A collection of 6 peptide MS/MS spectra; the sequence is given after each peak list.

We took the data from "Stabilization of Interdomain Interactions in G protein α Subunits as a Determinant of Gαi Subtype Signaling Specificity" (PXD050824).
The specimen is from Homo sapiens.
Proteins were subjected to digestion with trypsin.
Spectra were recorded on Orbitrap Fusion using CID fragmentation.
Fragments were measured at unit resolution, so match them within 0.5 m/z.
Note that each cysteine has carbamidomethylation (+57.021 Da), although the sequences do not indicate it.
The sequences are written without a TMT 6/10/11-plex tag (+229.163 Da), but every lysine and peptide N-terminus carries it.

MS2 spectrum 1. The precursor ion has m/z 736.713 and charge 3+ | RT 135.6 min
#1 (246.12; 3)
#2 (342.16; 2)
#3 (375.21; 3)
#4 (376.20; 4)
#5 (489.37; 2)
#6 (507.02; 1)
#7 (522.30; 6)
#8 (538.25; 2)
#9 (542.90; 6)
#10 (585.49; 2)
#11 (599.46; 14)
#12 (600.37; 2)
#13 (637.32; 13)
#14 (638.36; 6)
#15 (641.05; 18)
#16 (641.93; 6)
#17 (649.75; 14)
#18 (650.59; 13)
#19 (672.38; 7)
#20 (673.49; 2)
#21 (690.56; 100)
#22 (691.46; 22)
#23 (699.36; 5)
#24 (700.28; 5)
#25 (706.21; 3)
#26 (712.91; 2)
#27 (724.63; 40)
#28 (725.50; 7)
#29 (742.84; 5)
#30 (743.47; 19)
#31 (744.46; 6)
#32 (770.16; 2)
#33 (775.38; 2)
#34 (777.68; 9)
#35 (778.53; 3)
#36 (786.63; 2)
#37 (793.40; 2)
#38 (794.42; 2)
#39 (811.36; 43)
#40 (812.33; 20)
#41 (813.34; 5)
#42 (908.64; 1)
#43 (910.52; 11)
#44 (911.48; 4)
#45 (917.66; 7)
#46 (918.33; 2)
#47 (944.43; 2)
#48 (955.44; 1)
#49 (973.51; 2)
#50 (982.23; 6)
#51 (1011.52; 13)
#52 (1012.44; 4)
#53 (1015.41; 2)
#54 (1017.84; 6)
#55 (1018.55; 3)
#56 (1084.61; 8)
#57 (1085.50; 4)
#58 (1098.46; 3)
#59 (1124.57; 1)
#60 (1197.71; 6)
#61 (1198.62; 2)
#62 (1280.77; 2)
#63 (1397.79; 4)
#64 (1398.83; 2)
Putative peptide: IDTIAPDEITVSSDFEAR
Match confidence: 99%
Peak assignments:
#1 (246.12; 3) (y2+)
#2 (342.16; 2) (?)
#3 (375.21; 3) (y3+)
#4 (376.20; 4) (?)
#5 (489.37; 2) (?)
#6 (507.02; 1) (?)
#7 (522.30; 6) (y4+)
#8 (538.25; 2) (?)
#9 (542.90; 6) (?)
#10 (585.49; 2) (?)
#11 (599.46; 14) (b9++)
#12 (600.37; 2) (?)
#13 (637.32; 13) (y5+)
#14 (638.36; 6) (y5+ 13C)
#15 (641.05; 18) (b10-H2O++)
#16 (641.93; 6) (?)
#17 (649.75; 14) (b10++)
#18 (650.59; 13) (?)
#19 (672.38; 7) (b4+)
#20 (673.49; 2) (b4+ 13C)
#21 (690.56; 100) (b11-H2O++)
#22 (691.46; 22) (?)
#23 (699.36; 5) (b11++)
#24 (700.28; 5) (?)
#25 (706.21; 3) (?)
#26 (712.91; 2) (?)
#27 (724.63; 40) (?)
#28 (725.50; 7) (?)
#29 (742.84; 5) (b12++)
#30 (743.47; 19) (b5+)
#31 (744.46; 6) (b5+ 13C)
#32 (770.16; 2) (?)
#33 (775.38; 2) (?)
#34 (777.68; 9) (b13-H2O++)
#35 (778.53; 3) (?)
#36 (786.63; 2) (?)
#37 (793.40; 2) (?)
#38 (794.42; 2) (?)
#39 (811.36; 43) (y7+)
#40 (812.33; 20) (y7+ 13C)
#41 (813.34; 5) (?)
#42 (908.64; 1) (?)
#43 (910.52; 11) (y8+)
#44 (911.48; 4) (y8+ 13C)
#45 (917.66; 7) (b15++)
#46 (918.33; 2) (?)
#47 (944.43; 2) (?)
#48 (955.44; 1) (?)
#49 (973.51; 2) (?)
#50 (982.23; 6) (b16++)
#51 (1011.52; 13) (y9+)
#52 (1012.44; 4) (y9+ 13C)
#53 (1015.41; 2) (?)
#54 (1017.84; 6) (?)
#55 (1018.55; 3) (?)
#56 (1084.61; 8) (b8+)
#57 (1085.50; 4) (b8+ 13C)
#58 (1098.46; 3) (?)
#59 (1124.57; 1) (y10+)
#60 (1197.71; 6) (b9+)
#61 (1198.62; 2) (b9+ 13C)
#62 (1280.77; 2) (b10-H2O+)
#63 (1397.79; 4) (b11+)
#64 (1398.83; 2) (b11+ 13C)

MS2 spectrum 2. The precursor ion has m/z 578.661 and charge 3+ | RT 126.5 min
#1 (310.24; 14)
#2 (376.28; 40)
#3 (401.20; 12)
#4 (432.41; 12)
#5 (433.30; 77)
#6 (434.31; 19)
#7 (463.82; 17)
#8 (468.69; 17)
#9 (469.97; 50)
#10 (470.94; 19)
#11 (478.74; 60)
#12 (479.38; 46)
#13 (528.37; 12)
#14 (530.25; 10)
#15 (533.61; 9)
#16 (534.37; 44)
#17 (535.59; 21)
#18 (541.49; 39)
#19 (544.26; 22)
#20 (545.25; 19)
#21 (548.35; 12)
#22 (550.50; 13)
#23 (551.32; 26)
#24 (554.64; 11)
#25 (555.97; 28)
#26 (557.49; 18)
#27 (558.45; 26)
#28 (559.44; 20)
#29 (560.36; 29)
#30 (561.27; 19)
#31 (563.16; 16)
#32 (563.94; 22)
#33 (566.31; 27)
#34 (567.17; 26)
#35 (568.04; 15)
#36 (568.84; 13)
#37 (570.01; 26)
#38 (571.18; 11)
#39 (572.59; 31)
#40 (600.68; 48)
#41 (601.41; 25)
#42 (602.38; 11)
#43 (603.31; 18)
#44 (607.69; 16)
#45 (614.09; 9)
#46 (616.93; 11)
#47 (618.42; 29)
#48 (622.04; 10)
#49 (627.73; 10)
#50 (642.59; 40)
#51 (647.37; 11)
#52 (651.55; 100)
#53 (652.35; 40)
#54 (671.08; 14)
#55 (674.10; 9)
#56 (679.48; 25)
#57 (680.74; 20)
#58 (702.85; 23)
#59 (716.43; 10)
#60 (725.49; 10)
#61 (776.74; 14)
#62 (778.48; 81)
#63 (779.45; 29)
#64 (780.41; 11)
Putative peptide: FLQCPPDLTGK
Match confidence: 99%
Peak assignments:
#1 (310.24; 14) (?)
#2 (376.28; 40) (y1+)
#3 (401.20; 12) (?)
#4 (432.41; 12) (?)
#5 (433.30; 77) (y2+)
#6 (434.31; 19) (y2+ 13C)
#7 (463.82; 17) (?)
#8 (468.69; 17) (?)
#9 (469.97; 50) (?)
#10 (470.94; 19) (?)
#11 (478.74; 60) (y7++)
#12 (479.38; 46) (?)
#13 (528.37; 12) (?)
#14 (530.25; 10) (?)
#15 (533.61; 9) (?)
#16 (534.37; 44) (y3+)
#17 (535.59; 21) (?)
#18 (541.49; 39) (?)
#19 (544.26; 22) (b7++)
#20 (545.25; 19) (?)
#21 (548.35; 12) (?)
#22 (550.50; 13) (?)
#23 (551.32; 26) (?)
#24 (554.64; 11) (?)
#25 (555.97; 28) (?)
#26 (557.49; 18) (?)
#27 (558.45; 26) (?)
#28 (559.44; 20) (?)
#29 (560.36; 29) (?)
#30 (561.27; 19) (?)
#31 (563.16; 16) (?)
#32 (563.94; 22) (?)
#33 (566.31; 27) (?)
#34 (567.17; 26) (?)
#35 (568.04; 15) (?)
#36 (568.84; 13) (?)
#37 (570.01; 26) (?)
#38 (571.18; 11) (?)
#39 (572.59; 31) (p-H2O+++)
#40 (600.68; 48) (b8++)
#41 (601.41; 25) (?)
#42 (602.38; 11) (?)
#43 (603.31; 18) (?)
#44 (607.69; 16) (?)
#45 (614.09; 9) (?)
#46 (616.93; 11) (?)
#47 (618.42; 29) (b3+)
#48 (622.04; 10) (?)
#49 (627.73; 10) (?)
#50 (642.59; 40) (b9-H2O++)
#51 (647.37; 11) (y4+)
#52 (651.55; 100) (b9++)
#53 (652.35; 40) (?)
#54 (671.08; 14) (?)
#55 (674.10; 9) (?)
#56 (679.48; 25) (y10++)
#57 (680.74; 20) (?)
#58 (702.85; 23) (?)
#59 (716.43; 10) (?)
#60 (725.49; 10) (?)
#61 (776.74; 14) (?)
#62 (778.48; 81) (b4+)
#63 (779.45; 29) (b4+ 13C)
#64 (780.41; 11) (?)

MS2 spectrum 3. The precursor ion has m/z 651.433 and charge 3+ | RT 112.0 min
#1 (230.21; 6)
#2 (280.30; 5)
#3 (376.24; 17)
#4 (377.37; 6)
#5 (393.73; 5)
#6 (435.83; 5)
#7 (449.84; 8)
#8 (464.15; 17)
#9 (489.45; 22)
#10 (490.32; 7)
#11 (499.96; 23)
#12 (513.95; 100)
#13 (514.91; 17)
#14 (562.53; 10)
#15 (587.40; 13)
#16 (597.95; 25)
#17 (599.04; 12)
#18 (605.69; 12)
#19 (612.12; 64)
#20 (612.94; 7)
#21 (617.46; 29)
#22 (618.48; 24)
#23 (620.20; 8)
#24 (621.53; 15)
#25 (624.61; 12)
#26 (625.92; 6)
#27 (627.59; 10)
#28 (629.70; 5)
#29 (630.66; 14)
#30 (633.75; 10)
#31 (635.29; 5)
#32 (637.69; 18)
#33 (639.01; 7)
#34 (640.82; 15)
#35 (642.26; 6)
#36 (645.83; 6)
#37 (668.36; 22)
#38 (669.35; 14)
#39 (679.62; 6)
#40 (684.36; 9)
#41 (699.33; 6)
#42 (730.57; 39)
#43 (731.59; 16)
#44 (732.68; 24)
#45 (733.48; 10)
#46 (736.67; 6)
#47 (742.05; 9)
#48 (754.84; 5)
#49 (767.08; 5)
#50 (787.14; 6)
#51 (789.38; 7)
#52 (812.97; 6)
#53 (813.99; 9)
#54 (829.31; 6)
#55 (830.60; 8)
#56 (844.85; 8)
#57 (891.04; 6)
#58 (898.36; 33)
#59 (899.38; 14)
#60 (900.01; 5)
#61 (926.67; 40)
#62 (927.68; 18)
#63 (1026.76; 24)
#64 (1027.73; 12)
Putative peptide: KPTLQPVLQLK
Match confidence: 99%
Peak assignments:
#1 (230.21; 6) (?)
#2 (280.30; 5) (?)
#3 (376.24; 17) (y1+)
#4 (377.37; 6) (?)
#5 (393.73; 5) (?)
#6 (435.83; 5) (?)
#7 (449.84; 8) (b4++)
#8 (464.15; 17) (y6++)
#9 (489.45; 22) (y2+)
#10 (490.32; 7) (y2+ 13C)
#11 (499.96; 23) (?)
#12 (513.95; 100) (b5++)
#13 (514.91; 17) (?)
#14 (562.53; 10) (b6++)
#15 (587.40; 13) (b1+)
#16 (597.95; 25) (?)
#17 (599.04; 12) (?)
#18 (605.69; 12) (?)
#19 (612.12; 64) (b7++)
#20 (612.94; 7) (?)
#21 (617.46; 29) (y3+)
#22 (618.48; 24) (?)
#23 (620.20; 8) (?)
#24 (621.53; 15) (?)
#25 (624.61; 12) (?)
#26 (625.92; 6) (y9-H2O++)
#27 (627.59; 10) (?)
#28 (629.70; 5) (?)
#29 (630.66; 14) (?)
#30 (633.75; 10) (?)
#31 (635.29; 5) (?)
#32 (637.69; 18) (?)
#33 (639.01; 7) (?)
#34 (640.82; 15) (?)
#35 (642.26; 6) (?)
#36 (645.83; 6) (?)
#37 (668.36; 22) (b8++)
#38 (669.35; 14) (?)
#39 (679.62; 6) (?)
#40 (684.36; 9) (?)
#41 (699.33; 6) (?)
#42 (730.57; 39) (y4+)
#43 (731.59; 16) (y4+ 13C)
#44 (732.68; 24) (b9++)
#45 (733.48; 10) (?)
#46 (736.67; 6) (?)
#47 (742.05; 9) (?)
#48 (754.84; 5) (?)
#49 (767.08; 5) (?)
#50 (787.14; 6) (?)
#51 (789.38; 7) (?)
#52 (812.97; 6) (?)
#53 (813.99; 9) (?)
#54 (829.31; 6) (?)
#55 (830.60; 8) (?)
#56 (844.85; 8) (?)
#57 (891.04; 6) (?)
#58 (898.36; 33) (?)
#59 (899.38; 14) (?)
#60 (900.01; 5) (?)
#61 (926.67; 40) (y6+)
#62 (927.68; 18) (y6+ 13C)
#63 (1026.76; 24) (b5+)
#64 (1027.73; 12) (b5+ 13C)

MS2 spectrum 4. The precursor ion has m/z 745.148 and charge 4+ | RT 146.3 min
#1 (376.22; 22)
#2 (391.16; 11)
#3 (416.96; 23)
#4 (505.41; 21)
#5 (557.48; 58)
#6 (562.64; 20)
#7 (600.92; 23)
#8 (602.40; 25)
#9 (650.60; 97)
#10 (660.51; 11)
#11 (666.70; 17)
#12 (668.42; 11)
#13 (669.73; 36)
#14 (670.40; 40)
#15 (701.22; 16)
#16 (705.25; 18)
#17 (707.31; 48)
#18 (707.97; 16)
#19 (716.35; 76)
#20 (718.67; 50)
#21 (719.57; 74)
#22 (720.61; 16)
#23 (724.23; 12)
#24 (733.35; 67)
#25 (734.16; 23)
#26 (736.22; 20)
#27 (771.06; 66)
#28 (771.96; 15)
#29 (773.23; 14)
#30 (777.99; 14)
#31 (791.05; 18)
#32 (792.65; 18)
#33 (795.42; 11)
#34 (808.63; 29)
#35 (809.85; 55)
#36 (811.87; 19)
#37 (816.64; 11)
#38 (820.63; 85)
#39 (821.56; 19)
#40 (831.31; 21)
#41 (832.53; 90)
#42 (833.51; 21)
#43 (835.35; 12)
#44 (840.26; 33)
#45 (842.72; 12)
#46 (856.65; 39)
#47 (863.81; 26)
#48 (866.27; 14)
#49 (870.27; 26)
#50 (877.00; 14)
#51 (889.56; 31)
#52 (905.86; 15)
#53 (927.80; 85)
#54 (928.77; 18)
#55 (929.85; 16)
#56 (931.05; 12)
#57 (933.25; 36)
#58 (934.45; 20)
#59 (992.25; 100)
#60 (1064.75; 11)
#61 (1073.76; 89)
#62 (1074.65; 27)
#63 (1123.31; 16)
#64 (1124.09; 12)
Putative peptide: SATLMVYEDVVQIVSGFQGARPQPR
Match confidence: 99%
Peak assignments:
#1 (376.22; 22) (?)
#2 (391.16; 11) (?)
#3 (416.96; 23) (?)
#4 (505.41; 21) (?)
#5 (557.48; 58) (y10++)
#6 (562.64; 20) (?)
#7 (600.92; 23) (y11++)
#8 (602.40; 25) (b4+)
#9 (650.60; 97) (y12++)
#10 (660.51; 11) (?)
#11 (666.70; 17) (?)
#12 (668.42; 11) (?)
#13 (669.73; 36) (?)
#14 (670.40; 40) (?)
#15 (701.22; 16) (?)
#16 (705.25; 18) (?)
#17 (707.31; 48) (y13++)
#18 (707.97; 16) (?)
#19 (716.35; 76) (y19+++)
#20 (718.67; 50) (?)
#21 (719.57; 74) (?)
#22 (720.61; 16) (?)
#23 (724.23; 12) (?)
#24 (733.35; 67) (b5+)
#25 (734.16; 23) (b5+ 13C)
#26 (736.22; 20) (?)
#27 (771.06; 66) (y14++)
#28 (771.96; 15) (?)
#29 (773.23; 14) (?)
#30 (777.99; 14) (?)
#31 (791.05; 18) (?)
#32 (792.65; 18) (?)
#33 (795.42; 11) (?)
#34 (808.63; 29) (?)
#35 (809.85; 55) (?)
#36 (811.87; 19) (?)
#37 (816.64; 11) (?)
#38 (820.63; 85) (y15++)
#39 (821.56; 19) (?)
#40 (831.31; 21) (?)
#41 (832.53; 90) (b6+)
#42 (833.51; 21) (b6+ 13C)
#43 (835.35; 12) (?)
#44 (840.26; 33) (b13++)
#45 (842.72; 12) (?)
#46 (856.65; 39) (?)
#47 (863.81; 26) (?)
#48 (866.27; 14) (?)
#49 (870.27; 26) (y16++)
#50 (877.00; 14) (?)
#51 (889.56; 31) (b14++)
#52 (905.86; 15) (?)
#53 (927.80; 85) (y17++)
#54 (928.77; 18) (?)
#55 (929.85; 16) (?)
#56 (931.05; 12) (?)
#57 (933.25; 36) (b15++)
#58 (934.45; 20) (?)
#59 (992.25; 100) (y18++)
#60 (1064.75; 11) (?)
#61 (1073.76; 89) (y19++)
#62 (1074.65; 27) (?)
#63 (1123.31; 16) (y20++)
#64 (1124.09; 12) (?)

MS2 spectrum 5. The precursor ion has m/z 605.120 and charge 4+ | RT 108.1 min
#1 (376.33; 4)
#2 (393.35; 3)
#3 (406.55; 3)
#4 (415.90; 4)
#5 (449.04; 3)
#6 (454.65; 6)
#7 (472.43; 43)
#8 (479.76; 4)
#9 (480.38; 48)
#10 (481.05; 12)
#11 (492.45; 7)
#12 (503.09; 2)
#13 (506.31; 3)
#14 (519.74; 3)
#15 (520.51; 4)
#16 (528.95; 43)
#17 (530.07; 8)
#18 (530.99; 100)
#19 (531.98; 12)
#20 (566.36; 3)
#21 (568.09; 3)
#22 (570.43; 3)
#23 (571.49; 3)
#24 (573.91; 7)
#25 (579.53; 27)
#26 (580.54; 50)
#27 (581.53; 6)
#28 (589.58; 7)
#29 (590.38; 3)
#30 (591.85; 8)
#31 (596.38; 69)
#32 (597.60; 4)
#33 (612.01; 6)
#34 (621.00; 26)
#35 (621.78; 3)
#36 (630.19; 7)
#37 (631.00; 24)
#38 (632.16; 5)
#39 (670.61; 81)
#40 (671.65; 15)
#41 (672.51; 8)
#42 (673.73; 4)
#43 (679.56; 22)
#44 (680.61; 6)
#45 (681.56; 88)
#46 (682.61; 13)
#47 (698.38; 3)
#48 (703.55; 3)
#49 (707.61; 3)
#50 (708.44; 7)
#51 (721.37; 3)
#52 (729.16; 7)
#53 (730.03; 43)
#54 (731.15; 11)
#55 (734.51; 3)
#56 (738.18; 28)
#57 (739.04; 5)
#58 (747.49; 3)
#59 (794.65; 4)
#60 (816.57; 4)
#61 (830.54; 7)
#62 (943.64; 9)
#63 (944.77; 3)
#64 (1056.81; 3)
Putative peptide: GISQTNLITTVTPEKK
Match confidence: 99%
Peak assignments:
#1 (376.33; 4) (y1+)
#2 (393.35; 3) (?)
#3 (406.55; 3) (?)
#4 (415.90; 4) (?)
#5 (449.04; 3) (?)
#6 (454.65; 6) (?)
#7 (472.43; 43) (b7++)
#8 (479.76; 4) (?)
#9 (480.38; 48) (y4++)
#10 (481.05; 12) (?)
#11 (492.45; 7) (?)
#12 (503.09; 2) (?)
#13 (506.31; 3) (?)
#14 (519.74; 3) (?)
#15 (520.51; 4) (?)
#16 (528.95; 43) (b8++)
#17 (530.07; 8) (?)
#18 (530.99; 100) (y5++)
#19 (531.98; 12) (?)
#20 (566.36; 3) (?)
#21 (568.09; 3) (?)
#22 (570.43; 3) (?)
#23 (571.49; 3) (?)
#24 (573.91; 7) (?)
#25 (579.53; 27) (b9++)
#26 (580.54; 50) (y6++)
#27 (581.53; 6) (?)
#28 (589.58; 7) (?)
#29 (590.38; 3) (?)
#30 (591.85; 8) (?)
#31 (596.38; 69) (?)
#32 (597.60; 4) (?)
#33 (612.01; 6) (?)
#34 (621.00; 26) (b10-H2O++)
#35 (621.78; 3) (?)
#36 (630.19; 7) (?)
#37 (631.00; 24) (y7++)
#38 (632.16; 5) (?)
#39 (670.61; 81) (b11-H2O++)
#40 (671.65; 15) (?)
#41 (672.51; 8) (?)
#42 (673.73; 4) (?)
#43 (679.56; 22) (b11++)
#44 (680.61; 6) (?)
#45 (681.56; 88) (y8++)
#46 (682.61; 13) (?)
#47 (698.38; 3) (b5-H2O+)
#48 (703.55; 3) (?)
#49 (707.61; 3) (?)
#50 (708.44; 7) (?)
#51 (721.37; 3) (?)
#52 (729.16; 7) (?)
#53 (730.03; 43) (b12++)
#54 (731.15; 11) (?)
#55 (734.51; 3) (?)
#56 (738.18; 28) (y9++)
#57 (739.04; 5) (?)
#58 (747.49; 3) (?)
#59 (794.65; 4) (y10++)
#60 (816.57; 4) (?)
#61 (830.54; 7) (b6+)
#62 (943.64; 9) (b7+)
#63 (944.77; 3) (b7+ 13C)
#64 (1056.81; 3) (?)

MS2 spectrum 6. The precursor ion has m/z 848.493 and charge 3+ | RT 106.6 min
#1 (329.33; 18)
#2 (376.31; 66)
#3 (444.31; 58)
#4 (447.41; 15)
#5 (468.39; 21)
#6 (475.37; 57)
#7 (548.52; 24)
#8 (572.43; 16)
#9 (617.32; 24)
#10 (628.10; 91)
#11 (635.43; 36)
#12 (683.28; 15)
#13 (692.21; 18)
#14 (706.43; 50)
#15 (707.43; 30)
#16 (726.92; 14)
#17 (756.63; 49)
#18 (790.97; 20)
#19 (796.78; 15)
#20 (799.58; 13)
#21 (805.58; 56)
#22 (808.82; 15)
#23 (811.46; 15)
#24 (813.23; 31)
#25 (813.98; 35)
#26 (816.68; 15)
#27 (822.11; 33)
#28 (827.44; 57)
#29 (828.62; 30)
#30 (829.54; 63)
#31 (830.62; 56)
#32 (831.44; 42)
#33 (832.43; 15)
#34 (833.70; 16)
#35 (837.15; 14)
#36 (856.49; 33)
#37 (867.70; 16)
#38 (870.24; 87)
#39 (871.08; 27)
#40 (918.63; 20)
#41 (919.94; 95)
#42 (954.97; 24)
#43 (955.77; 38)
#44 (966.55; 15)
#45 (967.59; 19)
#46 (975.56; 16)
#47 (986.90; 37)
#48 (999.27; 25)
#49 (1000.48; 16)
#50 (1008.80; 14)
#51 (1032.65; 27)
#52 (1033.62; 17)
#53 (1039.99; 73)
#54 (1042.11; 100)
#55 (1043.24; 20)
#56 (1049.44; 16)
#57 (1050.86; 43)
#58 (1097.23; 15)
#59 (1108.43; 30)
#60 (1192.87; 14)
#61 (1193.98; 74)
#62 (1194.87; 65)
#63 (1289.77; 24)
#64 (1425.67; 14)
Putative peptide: VDQPLKDQENLVASTAK
Match confidence: 99%
Peak assignments:
#1 (329.33; 18) (b1+)
#2 (376.31; 66) (y1+)
#3 (444.31; 58) (b2+)
#4 (447.41; 15) (y2+)
#5 (468.39; 21) (?)
#6 (475.37; 57) (?)
#7 (548.52; 24) (y3+)
#8 (572.43; 16) (b3+ or y9-H2O++)
#9 (617.32; 24) (y4-H2O+)
#10 (628.10; 91) (b7++)
#11 (635.43; 36) (y4+)
#12 (683.28; 15) (?)
#13 (692.21; 18) (b8++)
#14 (706.43; 50) (y5+)
#15 (707.43; 30) (y5+ 13C)
#16 (726.92; 14) (?)
#17 (756.63; 49) (b9++)
#18 (790.97; 20) (?)
#19 (796.78; 15) (?)
#20 (799.58; 13) (?)
#21 (805.58; 56) (y6+)
#22 (808.82; 15) (?)
#23 (811.46; 15) (?)
#24 (813.23; 31) (?)
#25 (813.98; 35) (?)
#26 (816.68; 15) (?)
#27 (822.11; 33) (?)
#28 (827.44; 57) (?)
#29 (828.62; 30) (?)
#30 (829.54; 63) (?)
#31 (830.62; 56) (?)
#32 (831.44; 42) (?)
#33 (832.43; 15) (?)
#34 (833.70; 16) (?)
#35 (837.15; 14) (?)
#36 (856.49; 33) (?)
#37 (867.70; 16) (?)
#38 (870.24; 87) (b11++)
#39 (871.08; 27) (?)
#40 (918.63; 20) (y7+)
#41 (919.94; 95) (b12++)
#42 (954.97; 24) (b13++)
#43 (955.77; 38) (?)
#44 (966.55; 15) (?)
#45 (967.59; 19) (?)
#46 (975.56; 16) (?)
#47 (986.90; 37) (y14++)
#48 (999.27; 25) (?)
#49 (1000.48; 16) (?)
#50 (1008.80; 14) (?)
#51 (1032.65; 27) (y8+)
#52 (1033.62; 17) (y8+ 13C)
#53 (1039.99; 73) (?)
#54 (1042.11; 100) (?)
#55 (1043.24; 20) (?)
#56 (1049.44; 16) (b15++)
#57 (1050.86; 43) (y15++)
#58 (1097.23; 15) (?)
#59 (1108.43; 30) (y16++)
#60 (1192.87; 14) (?)
#61 (1193.98; 74) (?)
#62 (1194.87; 65) (?)
#63 (1289.77; 24) (y10+)
#64 (1425.67; 14) (?)